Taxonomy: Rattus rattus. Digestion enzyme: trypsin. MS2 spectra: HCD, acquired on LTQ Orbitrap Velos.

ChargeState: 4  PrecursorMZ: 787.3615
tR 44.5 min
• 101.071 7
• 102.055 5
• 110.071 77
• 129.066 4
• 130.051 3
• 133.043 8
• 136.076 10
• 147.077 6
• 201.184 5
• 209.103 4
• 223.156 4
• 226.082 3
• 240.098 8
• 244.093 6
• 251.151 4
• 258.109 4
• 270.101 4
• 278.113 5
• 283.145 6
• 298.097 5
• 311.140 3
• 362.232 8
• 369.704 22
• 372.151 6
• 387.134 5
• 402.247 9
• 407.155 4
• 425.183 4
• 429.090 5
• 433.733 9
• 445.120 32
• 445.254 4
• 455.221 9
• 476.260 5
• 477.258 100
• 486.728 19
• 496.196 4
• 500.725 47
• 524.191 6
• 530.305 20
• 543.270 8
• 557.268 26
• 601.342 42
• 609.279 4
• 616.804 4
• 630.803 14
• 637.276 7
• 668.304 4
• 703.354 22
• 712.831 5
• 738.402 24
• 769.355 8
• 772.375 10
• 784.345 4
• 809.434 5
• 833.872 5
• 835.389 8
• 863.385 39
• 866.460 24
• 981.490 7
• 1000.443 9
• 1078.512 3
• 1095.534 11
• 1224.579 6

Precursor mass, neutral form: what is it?
The value is 3145.417 Da, the product of (m/z − 1.00728) and 4.

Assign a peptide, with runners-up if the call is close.
1. [+304.2054]-GDPEC[+57.0215]HLFYNEQQENDGAHAQRVQ - 0.99

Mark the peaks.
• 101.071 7 [Q immonium]
• 102.055 5 [E immonium]
• 110.071 77 [H immonium]
• 129.066 4 [y1-H2O+]
• 130.051 3 [y1-NH3+]
• 133.043 8 [C(cam) immonium]
• 136.076 10 [Y immonium]
• 147.077 6 [y1+]
• 201.184 5 [?]
• 209.103 4 [internal AH]
• 223.156 4 [internal HL-CO]
• 226.082 3 [internal NE-H2O]
• 240.098 8 [internal EQ-H2O]
• 244.093 6 [internal NE]
• 251.151 4 [internal HL]
• 258.109 4 [internal EQ]
• 270.101 4 [internal C[+57.0215]H-CO]
• 278.113 5 [internal YN]
• 283.145 6 [internal FY-CO]
• 298.097 5 [internal C[+57.0215]H]
• 311.140 3 [internal FY]
• 362.232 8 [b1+]
• 369.704 22 [y6++]
• 372.151 6 [internal NEQ]
• 387.134 5 [internal PEC[+57.0215]]
• 402.247 9 [y3+]
• 407.155 4 [internal YNE]
• 425.183 4 [internal FYN]
• 429.090 5 [?]
• 433.733 9 [y8++]
• 445.120 32 [?]
• 445.254 4 [?]
• 455.221 9 [?]
• 476.260 5 [?]
• 477.258 100 [b2+]
• 486.728 19 [?]
• 496.196 4 [?]
• 500.725 47 [b6++]
• 524.191 6 [internal PEC[+57.0215]H]
• 530.305 20 [y4+]
• 543.270 8 [?]
• 557.268 26 [b7++]
• 601.342 42 [y5+]
• 609.279 4 [?]
• 616.804 4 [?]
• 630.803 14 [b8++]
• 637.276 7 [internal PEC[+57.0215]HL]
• 668.304 4 [y12-NH3++]
• 703.354 22 [b4+]
• 712.831 5 [?]
• 738.402 24 [y6+]
• 769.355 8 [b10++]
• 772.375 10 [?]
• 784.345 4 [internal PEC[+57.0215]HLF]
• 809.434 5 [y7+]
• 833.872 5 [b11++]
• 835.389 8 [a5+]
• 863.385 39 [b5+]
• 866.460 24 [y8+]
• 981.490 7 [y9+]
• 1000.443 9 [b6+]
• 1078.512 3 [y10-NH3+]
• 1095.534 11 [y10+]
• 1224.579 6 [y11+]

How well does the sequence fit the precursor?
Calc. m/z 787.3626, error -1.5 ppm.

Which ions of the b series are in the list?
b1, b2, b4, b5, b6, b7, b8, b10 and b11.

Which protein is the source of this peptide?
Insulin-like growth factor-binding protein 2 (Igfbp2, P12843, Rattus norvegicus), residues 281 to 304.

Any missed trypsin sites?
Uncut after R22; total 1.